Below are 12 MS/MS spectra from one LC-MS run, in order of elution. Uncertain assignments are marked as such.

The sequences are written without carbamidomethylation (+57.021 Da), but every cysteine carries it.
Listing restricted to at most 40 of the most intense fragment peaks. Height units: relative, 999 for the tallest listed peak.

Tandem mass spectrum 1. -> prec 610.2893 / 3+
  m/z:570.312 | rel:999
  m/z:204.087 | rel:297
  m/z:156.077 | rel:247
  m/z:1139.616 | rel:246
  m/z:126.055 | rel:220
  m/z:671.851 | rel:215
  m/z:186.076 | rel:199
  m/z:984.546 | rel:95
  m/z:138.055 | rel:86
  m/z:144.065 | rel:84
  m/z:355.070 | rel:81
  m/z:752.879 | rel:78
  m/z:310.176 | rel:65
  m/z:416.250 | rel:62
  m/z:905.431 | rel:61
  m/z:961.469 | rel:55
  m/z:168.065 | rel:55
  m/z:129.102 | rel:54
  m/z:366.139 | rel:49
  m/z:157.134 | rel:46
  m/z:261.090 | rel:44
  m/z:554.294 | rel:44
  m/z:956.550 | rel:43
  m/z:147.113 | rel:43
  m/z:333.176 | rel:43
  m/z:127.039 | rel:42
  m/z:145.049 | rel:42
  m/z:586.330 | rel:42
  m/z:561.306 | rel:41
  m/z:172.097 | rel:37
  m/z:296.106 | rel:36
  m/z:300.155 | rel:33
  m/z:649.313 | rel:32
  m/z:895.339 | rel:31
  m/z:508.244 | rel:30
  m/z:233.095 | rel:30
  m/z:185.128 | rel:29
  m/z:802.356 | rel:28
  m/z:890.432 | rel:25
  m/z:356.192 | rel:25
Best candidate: unassigned

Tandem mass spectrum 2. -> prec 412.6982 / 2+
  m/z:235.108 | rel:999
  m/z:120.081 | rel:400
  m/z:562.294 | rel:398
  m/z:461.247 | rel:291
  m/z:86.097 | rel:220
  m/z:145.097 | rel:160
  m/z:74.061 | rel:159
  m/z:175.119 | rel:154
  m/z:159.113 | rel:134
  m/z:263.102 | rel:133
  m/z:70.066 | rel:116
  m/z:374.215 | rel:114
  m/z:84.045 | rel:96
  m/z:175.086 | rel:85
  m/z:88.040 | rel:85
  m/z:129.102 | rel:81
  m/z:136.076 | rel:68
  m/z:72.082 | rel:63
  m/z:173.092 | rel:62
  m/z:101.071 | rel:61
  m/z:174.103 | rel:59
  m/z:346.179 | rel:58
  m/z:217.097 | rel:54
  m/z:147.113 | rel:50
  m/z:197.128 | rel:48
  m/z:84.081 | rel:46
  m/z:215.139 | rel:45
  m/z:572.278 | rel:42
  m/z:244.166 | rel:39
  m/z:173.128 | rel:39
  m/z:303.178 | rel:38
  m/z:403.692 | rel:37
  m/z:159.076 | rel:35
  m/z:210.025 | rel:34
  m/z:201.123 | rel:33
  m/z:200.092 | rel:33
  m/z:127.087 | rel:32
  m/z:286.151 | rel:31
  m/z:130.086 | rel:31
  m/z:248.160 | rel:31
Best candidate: DFTSAQR
Match confidence: 0.90
Mods: none; Molecular formula: C34H53N11O13; Theoretical neutral mass: 823.3824 Da; Cleavages seen: 5 of 6; From protein: Sushi, von Willebrand factor type A, EGF and pentraxin domain-containing protein 1 (PLOB_00031177, A0ABN8MTQ9); Location: 1652-1658
Explained peaks: 235.108 -> a(2) | 120.081 -> imm F | 562.294 -> y(5) | 461.247 -> y(4) | 74.061 -> imm T | 175.119 -> y(1) | 263.102 -> b(2) | 374.215 -> y(3) | 84.045 -> imm Q-NH3 | 88.040 -> a(1) | 101.071 -> imm Q | 346.179 -> y(6)-H2O(2+) | 303.178 -> y(2) | 403.692 -> p-H2O(2+) | 159.076 -> int. SA | 286.151 -> y(2)-NH3

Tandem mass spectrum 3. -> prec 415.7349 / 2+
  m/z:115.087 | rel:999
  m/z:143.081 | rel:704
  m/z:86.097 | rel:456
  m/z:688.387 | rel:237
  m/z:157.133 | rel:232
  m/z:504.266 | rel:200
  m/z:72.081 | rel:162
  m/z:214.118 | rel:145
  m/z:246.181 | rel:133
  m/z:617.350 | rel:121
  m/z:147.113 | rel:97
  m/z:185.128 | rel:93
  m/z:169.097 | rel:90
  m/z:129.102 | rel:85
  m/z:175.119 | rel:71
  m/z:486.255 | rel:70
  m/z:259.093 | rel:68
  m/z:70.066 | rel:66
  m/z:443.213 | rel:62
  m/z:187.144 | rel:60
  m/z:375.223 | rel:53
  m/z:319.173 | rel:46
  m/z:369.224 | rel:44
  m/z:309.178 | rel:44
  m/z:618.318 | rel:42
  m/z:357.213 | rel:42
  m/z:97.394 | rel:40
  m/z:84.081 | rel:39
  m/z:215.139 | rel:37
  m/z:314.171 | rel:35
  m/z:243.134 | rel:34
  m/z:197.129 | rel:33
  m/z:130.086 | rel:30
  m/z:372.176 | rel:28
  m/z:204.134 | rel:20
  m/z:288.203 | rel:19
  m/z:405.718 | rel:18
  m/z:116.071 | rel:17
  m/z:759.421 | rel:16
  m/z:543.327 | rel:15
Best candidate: unknown

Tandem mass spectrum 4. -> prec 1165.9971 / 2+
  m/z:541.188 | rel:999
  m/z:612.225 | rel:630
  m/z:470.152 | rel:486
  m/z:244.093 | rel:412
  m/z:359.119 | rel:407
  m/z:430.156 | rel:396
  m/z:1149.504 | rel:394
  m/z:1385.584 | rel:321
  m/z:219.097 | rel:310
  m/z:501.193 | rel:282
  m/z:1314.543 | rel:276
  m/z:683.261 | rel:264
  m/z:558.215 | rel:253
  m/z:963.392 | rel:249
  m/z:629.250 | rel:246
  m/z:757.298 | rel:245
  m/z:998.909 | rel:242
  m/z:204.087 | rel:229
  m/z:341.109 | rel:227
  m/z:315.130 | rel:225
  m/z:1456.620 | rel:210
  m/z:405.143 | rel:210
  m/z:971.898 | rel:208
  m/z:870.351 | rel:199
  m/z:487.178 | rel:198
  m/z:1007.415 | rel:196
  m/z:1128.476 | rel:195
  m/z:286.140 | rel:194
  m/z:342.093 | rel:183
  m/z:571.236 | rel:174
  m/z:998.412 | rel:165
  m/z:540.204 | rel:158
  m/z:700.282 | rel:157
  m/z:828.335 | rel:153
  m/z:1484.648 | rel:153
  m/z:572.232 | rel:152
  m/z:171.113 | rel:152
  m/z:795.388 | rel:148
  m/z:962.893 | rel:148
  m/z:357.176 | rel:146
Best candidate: none found

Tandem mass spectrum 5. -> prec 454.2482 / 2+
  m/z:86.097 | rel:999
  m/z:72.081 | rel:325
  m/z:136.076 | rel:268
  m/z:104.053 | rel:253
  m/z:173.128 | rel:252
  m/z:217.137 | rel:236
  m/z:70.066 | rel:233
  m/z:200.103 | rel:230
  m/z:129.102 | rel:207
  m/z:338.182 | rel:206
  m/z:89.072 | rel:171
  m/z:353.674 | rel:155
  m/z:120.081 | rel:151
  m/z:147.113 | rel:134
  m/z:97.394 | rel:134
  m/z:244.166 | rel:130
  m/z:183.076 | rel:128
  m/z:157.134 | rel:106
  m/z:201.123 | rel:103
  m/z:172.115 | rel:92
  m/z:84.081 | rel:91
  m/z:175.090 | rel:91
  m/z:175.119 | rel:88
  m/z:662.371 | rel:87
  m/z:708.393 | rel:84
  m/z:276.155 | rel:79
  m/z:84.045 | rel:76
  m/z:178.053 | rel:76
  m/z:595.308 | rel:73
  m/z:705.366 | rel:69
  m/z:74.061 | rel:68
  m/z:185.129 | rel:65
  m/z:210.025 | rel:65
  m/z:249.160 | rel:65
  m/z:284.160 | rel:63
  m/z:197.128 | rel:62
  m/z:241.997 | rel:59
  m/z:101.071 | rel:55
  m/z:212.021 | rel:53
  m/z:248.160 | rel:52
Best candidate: AQIEAFTK
Match confidence: 0.70
Next best: none of these, 0.30
Explained peaks: 86.097 -> imm L/I | 200.103 -> b(2) | 129.102 -> y(1)-H2O | 120.081 -> imm F | 147.113 -> y(1) | 183.076 -> b(2)-NH3 | 84.081 -> imm K-NH3 | 708.393 -> y(6) | 84.045 -> imm E-H2O | 595.308 -> y(5) | 74.061 -> imm T | 101.071 -> imm Q | 248.160 -> y(2)

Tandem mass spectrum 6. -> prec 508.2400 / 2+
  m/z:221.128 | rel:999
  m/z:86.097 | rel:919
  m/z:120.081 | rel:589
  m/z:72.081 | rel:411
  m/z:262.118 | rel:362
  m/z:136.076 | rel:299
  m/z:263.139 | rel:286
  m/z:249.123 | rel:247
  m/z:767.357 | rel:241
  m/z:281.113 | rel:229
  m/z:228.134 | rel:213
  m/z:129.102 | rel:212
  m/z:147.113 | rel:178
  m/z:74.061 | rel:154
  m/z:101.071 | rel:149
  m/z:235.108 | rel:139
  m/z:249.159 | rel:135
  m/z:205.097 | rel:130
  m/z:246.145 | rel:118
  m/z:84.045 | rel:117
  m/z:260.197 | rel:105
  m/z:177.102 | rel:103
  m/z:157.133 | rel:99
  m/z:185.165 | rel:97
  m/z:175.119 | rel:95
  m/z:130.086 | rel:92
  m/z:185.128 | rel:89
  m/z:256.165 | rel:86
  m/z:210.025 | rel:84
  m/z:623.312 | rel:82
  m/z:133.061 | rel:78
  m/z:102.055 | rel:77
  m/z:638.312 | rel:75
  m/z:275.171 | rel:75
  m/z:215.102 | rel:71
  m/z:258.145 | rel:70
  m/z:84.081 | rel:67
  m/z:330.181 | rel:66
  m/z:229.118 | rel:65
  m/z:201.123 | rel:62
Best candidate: TFEESFQK
Match confidence: 0.80
Next best: none of these, 0.20
Explained peaks: 221.128 -> a(2) | 120.081 -> imm F | 249.123 -> b(2) | 767.357 -> y(6) | 129.102 -> y(1)-H2O | 147.113 -> y(1) | 74.061 -> a(1) | 101.071 -> imm Q | 84.045 -> imm E-H2O | 130.086 -> y(1)-NH3 | 102.055 -> imm E | 638.312 -> y(5) | 275.171 -> y(2) | 258.145 -> y(2)-NH3 | 84.081 -> imm K-NH3

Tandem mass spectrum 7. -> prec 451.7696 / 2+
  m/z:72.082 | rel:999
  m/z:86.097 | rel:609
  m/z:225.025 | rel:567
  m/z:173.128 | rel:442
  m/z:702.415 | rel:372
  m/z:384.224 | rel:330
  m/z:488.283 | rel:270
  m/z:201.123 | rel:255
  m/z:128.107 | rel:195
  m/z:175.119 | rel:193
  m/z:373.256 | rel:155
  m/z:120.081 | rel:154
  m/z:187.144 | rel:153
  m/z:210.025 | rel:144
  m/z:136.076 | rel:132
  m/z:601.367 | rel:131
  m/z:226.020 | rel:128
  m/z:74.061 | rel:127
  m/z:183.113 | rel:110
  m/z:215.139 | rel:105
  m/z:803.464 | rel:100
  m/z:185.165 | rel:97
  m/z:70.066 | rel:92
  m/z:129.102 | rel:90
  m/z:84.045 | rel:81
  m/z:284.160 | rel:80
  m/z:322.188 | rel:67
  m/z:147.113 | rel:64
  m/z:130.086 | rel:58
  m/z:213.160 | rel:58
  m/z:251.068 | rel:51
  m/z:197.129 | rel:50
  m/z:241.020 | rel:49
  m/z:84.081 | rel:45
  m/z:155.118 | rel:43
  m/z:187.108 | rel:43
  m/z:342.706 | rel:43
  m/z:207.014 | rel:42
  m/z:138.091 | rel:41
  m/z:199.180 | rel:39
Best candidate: unidentified

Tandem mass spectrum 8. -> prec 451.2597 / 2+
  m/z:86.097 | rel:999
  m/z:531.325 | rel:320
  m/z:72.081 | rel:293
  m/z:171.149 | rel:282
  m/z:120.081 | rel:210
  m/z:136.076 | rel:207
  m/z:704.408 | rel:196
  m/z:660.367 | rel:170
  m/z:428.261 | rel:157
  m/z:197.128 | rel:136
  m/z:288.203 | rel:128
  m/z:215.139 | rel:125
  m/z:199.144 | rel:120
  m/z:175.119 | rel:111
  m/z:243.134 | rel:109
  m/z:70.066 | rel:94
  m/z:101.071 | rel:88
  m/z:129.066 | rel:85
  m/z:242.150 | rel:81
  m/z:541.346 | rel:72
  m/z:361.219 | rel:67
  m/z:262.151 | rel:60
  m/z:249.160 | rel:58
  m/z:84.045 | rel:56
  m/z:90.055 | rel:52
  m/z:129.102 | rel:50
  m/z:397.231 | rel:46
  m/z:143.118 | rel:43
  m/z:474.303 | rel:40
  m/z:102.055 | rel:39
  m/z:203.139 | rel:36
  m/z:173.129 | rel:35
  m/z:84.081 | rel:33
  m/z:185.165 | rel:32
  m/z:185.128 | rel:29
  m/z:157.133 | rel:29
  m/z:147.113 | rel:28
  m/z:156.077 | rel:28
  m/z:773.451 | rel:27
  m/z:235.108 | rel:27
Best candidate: GALEGLVSR
Match confidence: 0.98
Mods: none; Molecular formula: C38H68N12O13; Theoretical neutral mass: 900.5029 Da; Cleavages seen: 7 of 8; From protein: acetyl-CoA C-acyltransferase (PLOB_00004991, A0ABN8QCA6); Location: 82-90
Explained peaks: 86.097 -> imm L/I | 531.325 -> y(5) | 72.081 -> imm V | 660.367 -> y(6) | 215.139 -> int. LE-CO | 175.119 -> y(1) | 243.134 -> int. LE | 101.071 -> a(2) | 129.066 -> b(2) | 242.150 -> b(3) | 361.219 -> y(3) | 262.151 -> y(2) | 84.045 -> imm E-H2O | 474.303 -> y(4) | 102.055 -> imm E | 185.128 -> int. AL | 157.133 -> int. AL-CO | 773.451 -> y(7)

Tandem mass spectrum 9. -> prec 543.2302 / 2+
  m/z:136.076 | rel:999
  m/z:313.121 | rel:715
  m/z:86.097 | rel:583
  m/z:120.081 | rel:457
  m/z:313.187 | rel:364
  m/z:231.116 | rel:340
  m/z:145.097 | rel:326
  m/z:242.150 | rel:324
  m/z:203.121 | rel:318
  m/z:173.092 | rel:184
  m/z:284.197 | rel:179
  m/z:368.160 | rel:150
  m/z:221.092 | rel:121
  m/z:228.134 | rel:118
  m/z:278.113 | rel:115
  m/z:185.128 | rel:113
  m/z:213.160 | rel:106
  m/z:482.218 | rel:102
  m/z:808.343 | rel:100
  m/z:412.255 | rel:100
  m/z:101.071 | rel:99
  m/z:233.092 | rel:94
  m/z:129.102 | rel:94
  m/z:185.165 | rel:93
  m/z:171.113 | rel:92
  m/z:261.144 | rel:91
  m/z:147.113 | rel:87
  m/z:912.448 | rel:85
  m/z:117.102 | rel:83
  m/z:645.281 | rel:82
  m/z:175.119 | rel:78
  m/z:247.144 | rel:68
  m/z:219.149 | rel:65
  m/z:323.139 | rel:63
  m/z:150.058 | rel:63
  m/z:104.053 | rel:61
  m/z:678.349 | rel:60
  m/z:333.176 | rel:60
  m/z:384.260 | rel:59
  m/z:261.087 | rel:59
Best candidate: unassigned

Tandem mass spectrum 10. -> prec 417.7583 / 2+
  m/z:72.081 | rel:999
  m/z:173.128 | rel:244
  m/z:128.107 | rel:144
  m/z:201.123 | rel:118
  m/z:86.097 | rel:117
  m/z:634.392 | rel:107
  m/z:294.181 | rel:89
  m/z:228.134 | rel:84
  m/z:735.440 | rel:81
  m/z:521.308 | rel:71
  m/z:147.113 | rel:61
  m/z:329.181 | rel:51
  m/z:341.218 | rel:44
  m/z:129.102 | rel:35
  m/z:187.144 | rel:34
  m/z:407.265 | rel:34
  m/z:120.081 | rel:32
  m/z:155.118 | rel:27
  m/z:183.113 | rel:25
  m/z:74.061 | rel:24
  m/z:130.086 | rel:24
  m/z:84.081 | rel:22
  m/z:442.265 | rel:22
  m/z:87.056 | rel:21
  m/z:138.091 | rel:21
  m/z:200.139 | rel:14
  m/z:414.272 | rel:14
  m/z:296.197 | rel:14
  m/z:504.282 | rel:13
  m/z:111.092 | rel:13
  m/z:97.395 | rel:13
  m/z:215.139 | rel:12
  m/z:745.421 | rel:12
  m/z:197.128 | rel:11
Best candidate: VTLNLFK
Match confidence: 0.95
Mods: none; Molecular formula: C40H67N9O10; Theoretical neutral mass: 833.5011 Da; Cleavages seen: 6 of 6; From protein: argininosuccinate synthase (PLOB_00000660, A0ABN8N4B7); Location: 350-356
Explained peaks: 72.081 -> imm V | 173.128 -> a(2) | 201.123 -> b(2) | 86.097 -> imm L/I | 634.392 -> y(5) | 294.181 -> y(2) | 228.134 -> int. LN | 735.440 -> y(6) | 521.308 -> y(4) | 147.113 -> y(1) | 329.181 -> int. TLN | 341.218 -> int. LNL | 129.102 -> y(1)-H2O | 187.144 -> int. TL-CO | 407.265 -> y(3) | 120.081 -> imm F | 183.113 -> b(2)-H2O | 74.061 -> imm T | 130.086 -> y(1)-NH3 | 84.081 -> imm K-NH3 | 442.265 -> int. TLNL | 87.056 -> imm N | 200.139 -> int. LN-CO | 296.197 -> b(3)-H2O | 504.282 -> y(4)-NH3 | 215.139 -> int. TL | 197.128 -> int. TL-H2O

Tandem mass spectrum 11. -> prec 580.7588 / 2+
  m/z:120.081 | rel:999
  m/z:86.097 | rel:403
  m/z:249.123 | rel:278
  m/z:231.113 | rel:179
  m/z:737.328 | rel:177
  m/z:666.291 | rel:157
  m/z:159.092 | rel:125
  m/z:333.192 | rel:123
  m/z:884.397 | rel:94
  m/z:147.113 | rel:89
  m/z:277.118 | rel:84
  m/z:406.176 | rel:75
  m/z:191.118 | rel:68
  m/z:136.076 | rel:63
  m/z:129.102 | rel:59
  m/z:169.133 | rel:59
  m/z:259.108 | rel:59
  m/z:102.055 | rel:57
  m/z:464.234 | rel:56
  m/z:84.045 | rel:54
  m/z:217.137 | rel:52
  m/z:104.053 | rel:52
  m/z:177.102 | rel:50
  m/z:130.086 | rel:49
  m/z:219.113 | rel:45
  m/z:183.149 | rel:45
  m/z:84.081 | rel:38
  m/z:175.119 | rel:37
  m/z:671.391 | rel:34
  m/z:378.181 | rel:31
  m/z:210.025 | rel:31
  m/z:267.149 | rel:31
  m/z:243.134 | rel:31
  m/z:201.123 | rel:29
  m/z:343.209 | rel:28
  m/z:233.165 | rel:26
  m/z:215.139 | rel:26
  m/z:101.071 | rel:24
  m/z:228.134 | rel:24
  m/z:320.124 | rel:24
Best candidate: EFFASDMWK
Match confidence: 0.95
Mods: none; Molecular formula: C55H73N11O15S; Theoretical neutral mass: 1159.5008 Da; Cleavages seen: 6 of 8; From protein: Acid phosphatase (PLOB_00031885, A0ABN8P1D5); Location: 219-227
Explained peaks: 120.081 -> imm F | 249.123 -> a(2) | 737.328 -> y(6) | 666.291 -> y(5) | 159.092 -> imm W | 333.192 -> y(2) | 884.397 -> y(7) | 147.113 -> y(1) | 277.118 -> b(2) | 406.176 -> b(3)-H2O | 191.118 -> int. FA-CO | 129.102 -> y(1)-H2O | 259.108 -> b(2)-H2O | 102.055 -> a(1) | 464.234 -> y(3) | 84.045 -> imm E-H2O | 104.053 -> imm M | 130.086 -> y(1)-NH3 | 219.113 -> int. FA | 84.081 -> imm K-NH3

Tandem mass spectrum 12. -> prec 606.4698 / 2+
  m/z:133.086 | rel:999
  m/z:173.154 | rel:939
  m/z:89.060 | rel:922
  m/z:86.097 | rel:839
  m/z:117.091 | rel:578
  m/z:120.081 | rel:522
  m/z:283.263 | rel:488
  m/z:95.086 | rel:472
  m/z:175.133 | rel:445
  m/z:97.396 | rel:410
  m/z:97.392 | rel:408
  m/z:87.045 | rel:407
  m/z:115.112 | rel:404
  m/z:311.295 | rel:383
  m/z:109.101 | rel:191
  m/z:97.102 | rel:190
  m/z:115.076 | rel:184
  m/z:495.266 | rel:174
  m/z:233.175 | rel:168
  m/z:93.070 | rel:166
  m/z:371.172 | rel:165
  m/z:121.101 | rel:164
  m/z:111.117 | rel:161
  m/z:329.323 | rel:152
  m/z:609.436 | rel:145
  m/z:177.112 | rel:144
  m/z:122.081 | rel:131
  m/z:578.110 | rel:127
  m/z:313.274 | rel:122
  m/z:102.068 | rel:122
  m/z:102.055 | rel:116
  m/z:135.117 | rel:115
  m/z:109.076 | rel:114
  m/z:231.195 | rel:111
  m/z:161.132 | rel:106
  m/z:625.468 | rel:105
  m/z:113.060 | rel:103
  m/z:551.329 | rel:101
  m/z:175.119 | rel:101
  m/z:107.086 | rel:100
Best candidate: none found

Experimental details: Origin (species): Porites lobata. Conditions of this sample: material: coral fragment; extract: host S9 post-mitochondrial protein fraction, tryptic digest. Proteins were cut into peptides with trypsin. MS/MS on Q Exactive, fragmentation by HCD.